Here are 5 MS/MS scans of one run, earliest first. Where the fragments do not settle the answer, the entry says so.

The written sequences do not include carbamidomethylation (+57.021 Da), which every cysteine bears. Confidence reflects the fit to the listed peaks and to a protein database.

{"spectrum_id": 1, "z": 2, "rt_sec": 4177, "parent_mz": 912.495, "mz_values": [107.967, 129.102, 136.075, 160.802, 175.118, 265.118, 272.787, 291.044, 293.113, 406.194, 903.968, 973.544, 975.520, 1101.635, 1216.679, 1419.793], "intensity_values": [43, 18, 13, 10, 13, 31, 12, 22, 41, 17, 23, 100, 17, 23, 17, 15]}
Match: EYLTTNKPQFAEIIR selected as M+1
Match confidence: fair
Competing matches: EYLTTN(deam)KPQFAEIIR (speculative)
Matched peaks (first sequence): 136.08 is imm Y, 175.12 is y1, 265.12 is a2, 293.11 is b2, 406.19 is b3, 973.54 is y8, 1101.64 is y9

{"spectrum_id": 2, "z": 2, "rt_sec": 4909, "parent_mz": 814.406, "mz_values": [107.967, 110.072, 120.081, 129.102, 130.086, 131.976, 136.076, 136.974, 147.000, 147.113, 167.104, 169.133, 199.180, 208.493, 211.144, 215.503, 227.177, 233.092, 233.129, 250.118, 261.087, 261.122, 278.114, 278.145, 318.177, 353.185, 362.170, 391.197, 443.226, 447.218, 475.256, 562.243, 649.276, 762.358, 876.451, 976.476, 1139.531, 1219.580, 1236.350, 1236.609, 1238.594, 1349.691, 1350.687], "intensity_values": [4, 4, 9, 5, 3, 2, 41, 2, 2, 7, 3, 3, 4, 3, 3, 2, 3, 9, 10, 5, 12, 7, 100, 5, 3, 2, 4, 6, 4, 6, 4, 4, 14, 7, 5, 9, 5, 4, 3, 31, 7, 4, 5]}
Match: YNLPYTLLSDEGNK selected as M+1
Match confidence: firm
PTMs: none | Monoisotopic mass: 1625.7937 Da
Matched peaks: 129.10 is y1-H2O, 130.09 is y1-NH3, 136.08 is imm Y, 147.11 is y1, 199.18 is internal LL-CO, 211.14 is internal LP, 227.18 is internal LL, 233.13 is internal PY-CO, 250.12 is a2, 261.09 is b2-NH3, 261.12 is internal PY, 278.11 is b2, 318.18 is y3, 362.17 is internal PYT, 391.20 is b3, 447.22 is y4, 475.26 is internal LPYT, 562.24 is y5, 649.28 is y6, 762.36 is y7, 1219.58 is y11-NH3, 1236.61 is y11, 1349.69 is y12, 1350.69 is y12 isotope

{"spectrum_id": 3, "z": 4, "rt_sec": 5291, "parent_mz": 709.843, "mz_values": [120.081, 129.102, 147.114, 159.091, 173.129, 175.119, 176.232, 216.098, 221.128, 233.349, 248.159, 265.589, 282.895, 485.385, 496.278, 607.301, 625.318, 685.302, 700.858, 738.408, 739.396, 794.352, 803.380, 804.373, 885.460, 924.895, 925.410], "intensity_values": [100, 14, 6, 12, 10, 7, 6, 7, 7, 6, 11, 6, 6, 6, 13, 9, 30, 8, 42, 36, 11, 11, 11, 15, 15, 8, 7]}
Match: LSDKNEDGTLDRNEFNTFLETFTK selected as M+2
Match confidence: fair
Competing matches: LSDKNEDGTLDRNEFN(deam)TFLETFTK selected as M+1 (speculative); LSDKNEDGTLDRN(deam)EFNTFLETFTK selected as M+1 (speculative); LSDKN(deam)EDGTLDRNEFNTFLETFTK selected as M+1 (speculative)
Matched peaks (first sequence): 120.08 is imm F, 129.10 is y1-H2O, 147.11 is y1, 173.13 is a2, 216.10 is internal NT, 248.16 is y2, 496.28 is y4, 607.30 is y5-H2O, 625.32 is y5, 738.41 is y6, 794.35 is b14 2+, 885.46 is y7

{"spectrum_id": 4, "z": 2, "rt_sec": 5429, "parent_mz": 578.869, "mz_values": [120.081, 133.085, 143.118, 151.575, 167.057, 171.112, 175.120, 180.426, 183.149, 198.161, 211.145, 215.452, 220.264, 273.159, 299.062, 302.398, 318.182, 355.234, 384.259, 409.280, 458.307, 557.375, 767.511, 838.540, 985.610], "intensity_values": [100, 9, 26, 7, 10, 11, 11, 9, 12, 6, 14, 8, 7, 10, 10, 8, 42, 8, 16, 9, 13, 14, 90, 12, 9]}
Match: GLFAPIVVIAR selected as M+1
Match confidence: firm
PTMs: none | Monoisotopic mass: 1154.7176 Da
Matched peaks: 120.08 is imm F, 143.12 is a2, 171.11 is b2, 175.12 is y1, 183.15 is internal PI-CO, 211.15 is internal PI, 318.18 is b3, 384.26 is y7 2+, 409.28 is internal PIVV, 458.31 is y4, 557.38 is y5, 767.51 is y7, 838.54 is y8, 985.61 is y9

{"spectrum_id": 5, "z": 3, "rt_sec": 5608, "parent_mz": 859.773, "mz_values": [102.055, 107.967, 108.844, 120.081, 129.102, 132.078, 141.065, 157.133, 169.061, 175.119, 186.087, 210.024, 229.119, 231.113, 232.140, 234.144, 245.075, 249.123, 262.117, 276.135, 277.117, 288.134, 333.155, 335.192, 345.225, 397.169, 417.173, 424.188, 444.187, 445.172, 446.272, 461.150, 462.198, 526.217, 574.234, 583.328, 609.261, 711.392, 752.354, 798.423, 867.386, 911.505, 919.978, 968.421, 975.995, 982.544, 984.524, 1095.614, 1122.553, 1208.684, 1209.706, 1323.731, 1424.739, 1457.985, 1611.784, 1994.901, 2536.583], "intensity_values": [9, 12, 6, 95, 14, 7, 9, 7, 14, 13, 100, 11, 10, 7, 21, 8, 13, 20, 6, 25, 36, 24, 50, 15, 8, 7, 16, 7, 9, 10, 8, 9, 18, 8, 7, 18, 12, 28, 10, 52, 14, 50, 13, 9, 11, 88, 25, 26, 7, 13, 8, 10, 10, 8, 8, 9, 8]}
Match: ANFEFQGLDETDLIALSGAHTIGR selected as M+2
Match confidence: good
PTMs: none | Monoisotopic mass: 2574.2714 Da
Matched peaks: 102.06 is imm E, 120.08 is imm F, 169.06 is b2-NH3, 175.12 is y1, 186.09 is b2, 229.12 is internal LD, 232.14 is y2, 245.08 is internal DE, 249.12 is internal FE-CO, 262.12 is internal NF, 276.14 is internal FQ, 277.12 is internal FE, 333.16 is b3, 345.23 is y3, 424.19 is internal FEF, 444.19 is b4-H2O, 445.17 is b4-NH3, 446.27 is y4, 461.15 is internal DETD, 462.20 is b4, 583.33 is y5, 609.26 is b5, 711.39 is y7, 798.42 is y8, 911.51 is y9, 919.98 is y18 2+, 982.54 is y10, 1095.61 is y11, 1323.73 is y13

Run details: The study covers Physcomitrium patens and Arabidopsis thaliana. Proteolytic enzyme: trypsin. The mass spectrometer was Q Exactive.